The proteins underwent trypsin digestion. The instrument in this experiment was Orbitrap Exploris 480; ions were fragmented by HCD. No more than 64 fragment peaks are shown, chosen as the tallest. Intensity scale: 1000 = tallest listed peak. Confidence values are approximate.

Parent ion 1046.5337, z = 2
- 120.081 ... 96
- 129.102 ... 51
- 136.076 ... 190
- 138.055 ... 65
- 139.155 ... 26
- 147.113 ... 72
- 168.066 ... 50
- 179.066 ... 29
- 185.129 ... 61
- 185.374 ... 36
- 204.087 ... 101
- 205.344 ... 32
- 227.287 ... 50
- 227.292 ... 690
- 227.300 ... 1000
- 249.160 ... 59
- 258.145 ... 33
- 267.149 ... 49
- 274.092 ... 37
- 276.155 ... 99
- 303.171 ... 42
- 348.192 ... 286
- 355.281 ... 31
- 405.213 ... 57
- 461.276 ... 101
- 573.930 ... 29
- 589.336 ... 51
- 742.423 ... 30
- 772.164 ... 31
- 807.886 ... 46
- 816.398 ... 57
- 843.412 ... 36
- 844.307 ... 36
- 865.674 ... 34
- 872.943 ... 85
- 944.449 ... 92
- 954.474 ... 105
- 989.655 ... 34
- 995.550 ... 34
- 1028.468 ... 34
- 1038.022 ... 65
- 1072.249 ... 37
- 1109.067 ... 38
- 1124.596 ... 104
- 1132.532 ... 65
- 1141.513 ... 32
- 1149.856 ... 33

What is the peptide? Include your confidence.
  ALYLQYTDETFRTTIEK (secure)

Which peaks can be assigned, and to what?
120.081 imm. F, 129.102 y1-H2O, 136.076 imm. Y, 147.113 y1, 185.129 b2, 258.145 y2-H2O, 276.155 y2, 348.192 b3, 405.213 internal YLQ, 461.276 b4, 589.336 b5, 807.886 y13-NH3++, 816.398 y13++, 843.412 b14-H2O++, 872.943 y14++, 954.474 y15++, 995.550 y8, 1038.022 precursor-NH3++, 1124.596 y9